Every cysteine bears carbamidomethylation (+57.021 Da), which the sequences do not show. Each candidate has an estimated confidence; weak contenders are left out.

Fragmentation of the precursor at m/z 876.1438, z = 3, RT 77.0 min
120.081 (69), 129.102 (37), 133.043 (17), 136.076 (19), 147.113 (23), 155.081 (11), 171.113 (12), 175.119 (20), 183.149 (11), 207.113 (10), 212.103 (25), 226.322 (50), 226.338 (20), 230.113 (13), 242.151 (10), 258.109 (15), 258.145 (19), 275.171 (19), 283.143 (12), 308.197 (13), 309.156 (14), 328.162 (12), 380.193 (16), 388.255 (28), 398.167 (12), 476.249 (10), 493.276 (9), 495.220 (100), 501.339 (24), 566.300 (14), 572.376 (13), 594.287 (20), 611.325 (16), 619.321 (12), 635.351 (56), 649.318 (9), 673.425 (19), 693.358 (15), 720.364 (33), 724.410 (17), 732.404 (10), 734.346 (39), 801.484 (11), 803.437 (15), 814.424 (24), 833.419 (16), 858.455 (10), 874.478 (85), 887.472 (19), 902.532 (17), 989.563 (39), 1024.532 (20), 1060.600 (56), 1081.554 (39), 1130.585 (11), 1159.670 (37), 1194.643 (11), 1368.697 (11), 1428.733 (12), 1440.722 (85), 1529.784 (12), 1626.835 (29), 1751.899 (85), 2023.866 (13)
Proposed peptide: AAQGPPLPAAPPNADVVASTQTALLQK
ID confidence: 99%
Competing matches: n/a
Modifications: none
Molecular formula: C116H192N32O37
Mass error: -1.2 ppm
Protein: Mammary tumor virus receptor 2, isoform CRA_a (Znrd2, A6HZ96)
Protein's organism: Rattus norvegicus
What each peak is:
* 147.113 = y1 +K
* 275.171 = y2 +Q
* 388.255 = y3 +L
* 501.339 = y4 +L
* 572.376 = y5 +A
* 673.425 = y6 +T
* 801.484 = y7 +Q
* 902.532 = y8 +T
* 989.563 = y9 +S
* 1060.600 = y10 +A
* 1159.670 = y11 +V
* 328.162 = b4
* 635.351 = b7 +PPL
* 732.404 = b8 +P
* 803.437 = b9 +A
* 874.478 = b10 +A
* 1368.697 = b15
* 129.102 = y1-H2O
* 258.145 = y2-NH3
* 283.143 = internal QGP
* 308.197 = internal PPL
* 309.156 = internal PPN
* 380.193 = internal QGPP
* 398.167 = internal PNAD
* 495.220 = internal PPNAD
* 594.287 = internal PPNADV

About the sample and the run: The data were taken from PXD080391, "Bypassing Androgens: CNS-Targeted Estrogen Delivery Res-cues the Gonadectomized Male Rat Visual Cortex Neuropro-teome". Sample from Rattus norvegicus. Sample conditions: strain: Brown Norway; material: visual cortex; treatment: orchiectomy. For digestion, trypsin was used. Measured on Orbitrap Exploris 480.